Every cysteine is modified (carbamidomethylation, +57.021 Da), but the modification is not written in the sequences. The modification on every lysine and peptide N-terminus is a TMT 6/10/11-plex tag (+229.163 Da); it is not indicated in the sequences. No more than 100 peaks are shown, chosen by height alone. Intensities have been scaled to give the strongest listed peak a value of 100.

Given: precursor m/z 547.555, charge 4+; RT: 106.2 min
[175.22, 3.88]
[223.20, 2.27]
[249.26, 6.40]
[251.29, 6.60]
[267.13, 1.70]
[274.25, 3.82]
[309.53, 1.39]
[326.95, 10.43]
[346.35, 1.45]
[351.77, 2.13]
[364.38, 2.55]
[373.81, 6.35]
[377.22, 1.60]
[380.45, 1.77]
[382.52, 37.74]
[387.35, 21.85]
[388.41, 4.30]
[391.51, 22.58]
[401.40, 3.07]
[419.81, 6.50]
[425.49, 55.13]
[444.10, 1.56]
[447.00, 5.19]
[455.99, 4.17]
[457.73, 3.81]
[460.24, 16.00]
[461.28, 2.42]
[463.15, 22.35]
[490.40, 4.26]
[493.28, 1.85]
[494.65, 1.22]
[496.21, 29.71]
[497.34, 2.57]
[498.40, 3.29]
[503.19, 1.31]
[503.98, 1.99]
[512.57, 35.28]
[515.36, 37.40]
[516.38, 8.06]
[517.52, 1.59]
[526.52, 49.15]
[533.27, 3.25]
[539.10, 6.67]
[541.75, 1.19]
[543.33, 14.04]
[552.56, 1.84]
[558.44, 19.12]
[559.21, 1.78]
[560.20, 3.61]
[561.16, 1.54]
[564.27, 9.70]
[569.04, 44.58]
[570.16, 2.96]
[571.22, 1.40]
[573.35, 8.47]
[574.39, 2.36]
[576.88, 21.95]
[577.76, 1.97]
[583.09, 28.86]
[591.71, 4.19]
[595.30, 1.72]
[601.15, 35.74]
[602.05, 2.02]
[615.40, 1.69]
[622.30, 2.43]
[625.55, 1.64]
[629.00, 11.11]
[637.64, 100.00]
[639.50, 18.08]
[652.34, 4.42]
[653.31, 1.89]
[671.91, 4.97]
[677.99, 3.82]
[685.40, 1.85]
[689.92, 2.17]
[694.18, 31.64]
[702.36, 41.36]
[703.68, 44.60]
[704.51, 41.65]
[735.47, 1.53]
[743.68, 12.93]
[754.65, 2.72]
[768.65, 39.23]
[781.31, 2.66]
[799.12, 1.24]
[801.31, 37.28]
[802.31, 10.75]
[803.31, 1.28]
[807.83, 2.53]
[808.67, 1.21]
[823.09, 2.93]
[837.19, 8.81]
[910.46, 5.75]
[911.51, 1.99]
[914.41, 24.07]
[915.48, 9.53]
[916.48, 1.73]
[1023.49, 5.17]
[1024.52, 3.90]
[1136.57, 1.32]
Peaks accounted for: 637.64 y10++ | 425.49 y10+++ | 526.52 b7++ | 703.68 b10++ | 569.04 y9++ | 702.36 b4 | 768.65 b11++ | 515.36 y4 | 801.31 b5 | 601.15 b13+++ | 512.57 y8++ | 694.18 y11++ | 496.21 y12+++ | 583.09 b8++ | 914.41 b6 | 391.51 y6++ | 463.15 y11+++ | 576.88 y14+++ | 387.35 y3 | 558.44 b12+++ | 639.50 b9++ | 460.24 b2 | 543.33 p-H2O++++ | 743.68 y12++ | 802.31 b5 M+1 | 326.95 y5++ | 915.48 b6 M+1 | 837.19 b12++ | 573.35 b3 | 516.38 y4 M+1 | 910.46 y7 | 1023.49 y8 | 652.34 y5 | 388.41 y3 M+1 | 1024.52 y8 M+1 | 175.22 y1 | 274.25 y2 | 498.40 y4-NH3 | 781.31 y6 | 461.28 b2 M+1 | 574.39 b3 M+1 | 911.51 y7 M+1 | 653.31 y5 M+1
ID: DDLEVIHLIEEHQLVR (very high, 99%)
Matched intensity: 79%
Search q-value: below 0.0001
Protein match: RNA-binding protein Ro60 (RO60, O08848)
Protein positions: 240-255
Neutral mass: 2186.191 Da

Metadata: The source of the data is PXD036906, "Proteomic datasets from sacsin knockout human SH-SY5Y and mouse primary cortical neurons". This one is from Mus musculus. Protease used: trypsin. Note that fragmentation was by CID. Fragment masses are of low resolution, good to about 0.5 m/z.